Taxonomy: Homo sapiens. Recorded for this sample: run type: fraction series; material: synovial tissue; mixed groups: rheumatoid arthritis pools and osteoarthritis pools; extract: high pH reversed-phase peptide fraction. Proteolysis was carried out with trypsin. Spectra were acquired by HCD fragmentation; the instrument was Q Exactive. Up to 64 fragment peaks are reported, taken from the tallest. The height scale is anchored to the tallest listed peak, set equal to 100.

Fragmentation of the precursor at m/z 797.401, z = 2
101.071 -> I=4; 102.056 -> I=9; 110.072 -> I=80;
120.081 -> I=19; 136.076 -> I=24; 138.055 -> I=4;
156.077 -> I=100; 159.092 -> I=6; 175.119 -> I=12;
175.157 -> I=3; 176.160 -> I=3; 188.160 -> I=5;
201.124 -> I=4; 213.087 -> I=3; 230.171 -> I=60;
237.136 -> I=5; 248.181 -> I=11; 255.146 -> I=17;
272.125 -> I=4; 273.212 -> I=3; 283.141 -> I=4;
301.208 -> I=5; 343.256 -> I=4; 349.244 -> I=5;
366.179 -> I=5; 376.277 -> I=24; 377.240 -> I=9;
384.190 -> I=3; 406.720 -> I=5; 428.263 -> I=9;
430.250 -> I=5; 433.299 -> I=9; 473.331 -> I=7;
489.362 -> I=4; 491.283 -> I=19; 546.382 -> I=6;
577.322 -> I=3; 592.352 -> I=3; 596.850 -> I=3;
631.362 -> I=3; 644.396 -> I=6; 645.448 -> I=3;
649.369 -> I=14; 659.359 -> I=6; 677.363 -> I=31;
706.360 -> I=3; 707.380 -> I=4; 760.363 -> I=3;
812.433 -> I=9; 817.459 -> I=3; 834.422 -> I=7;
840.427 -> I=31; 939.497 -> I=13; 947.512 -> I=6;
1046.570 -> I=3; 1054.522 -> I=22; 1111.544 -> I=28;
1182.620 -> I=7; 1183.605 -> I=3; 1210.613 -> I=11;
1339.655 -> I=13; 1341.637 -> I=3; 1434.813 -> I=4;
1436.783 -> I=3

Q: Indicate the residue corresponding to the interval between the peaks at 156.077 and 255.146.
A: The residue mass of valine (V) is 99.068, which matches the gap of 99.069.

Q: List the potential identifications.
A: [TMT6plex]-FNWYVDGVEVH
Confidence: firm

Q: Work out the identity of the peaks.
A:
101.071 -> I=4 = unassigned; 102.056 -> I=9 = imm(E); 110.072 -> I=80 = imm(H);
120.081 -> I=19 = imm(F); 136.076 -> I=24 = imm(Y); 138.055 -> I=4 = unassigned;
156.077 -> I=100 = y1; 159.092 -> I=6 = imm(W); 175.119 -> I=12 = unassigned;
175.157 -> I=3 = unassigned; 176.160 -> I=3 = unassigned; 188.160 -> I=5 = unassigned;
201.124 -> I=4 = unassigned; 213.087 -> I=3 = unassigned; 230.171 -> I=60 = intact tag;
237.136 -> I=5 = y2-H2O; 248.181 -> I=11 = unassigned; 255.146 -> I=17 = y2;
272.125 -> I=4 = int(VDG); 273.212 -> I=3 = unassigned; 283.141 -> I=4 = unassigned;
301.208 -> I=5 = unassigned; 343.256 -> I=4 = unassigned; 349.244 -> I=5 = a1;
366.179 -> I=5 = y3-H2O; 376.277 -> I=24 = unassigned; 377.240 -> I=9 = b1;
384.190 -> I=3 = y3; 406.720 -> I=5 = unassigned; 428.263 -> I=9 = unassigned;
430.250 -> I=5 = unassigned; 433.299 -> I=9 = unassigned; 473.331 -> I=7 = unassigned;
489.362 -> I=4 = unassigned; 491.283 -> I=19 = b2; 546.382 -> I=6 = unassigned;
577.322 -> I=3 = unassigned; 592.352 -> I=3 = unassigned; 596.850 -> I=3 = unassigned;
631.362 -> I=3 = unassigned; 644.396 -> I=6 = unassigned; 645.448 -> I=3 = unassigned;
649.369 -> I=14 = a3; 659.359 -> I=6 = b3-H2O; 677.363 -> I=31 = b3;
706.360 -> I=3 = unassigned; 707.380 -> I=4 = unassigned; 760.363 -> I=3 = unassigned;
812.433 -> I=9 = a4; 817.459 -> I=3 = unassigned; 834.422 -> I=7 = unassigned;
840.427 -> I=31 = b4; 939.497 -> I=13 = b5; 947.512 -> I=6 = unassigned;
1046.570 -> I=3 = unassigned; 1054.522 -> I=22 = b6; 1111.544 -> I=28 = b7;
1182.620 -> I=7 = a8; 1183.605 -> I=3 = unassigned; 1210.613 -> I=11 = b8;
1339.655 -> I=13 = b9; 1341.637 -> I=3 = unassigned; 1434.813 -> I=4 = unassigned;
1436.783 -> I=3 = unassigned

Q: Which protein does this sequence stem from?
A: Immunoglobulin gamma-1 heavy chain (P0DOX5), residues 277 to 287 (shared; other genes: 3).

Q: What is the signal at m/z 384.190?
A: The signal at m/z 384.190 is annotated y3: the last 3 residues (EVH), charge 1+.

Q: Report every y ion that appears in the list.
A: y1, y2 and y3.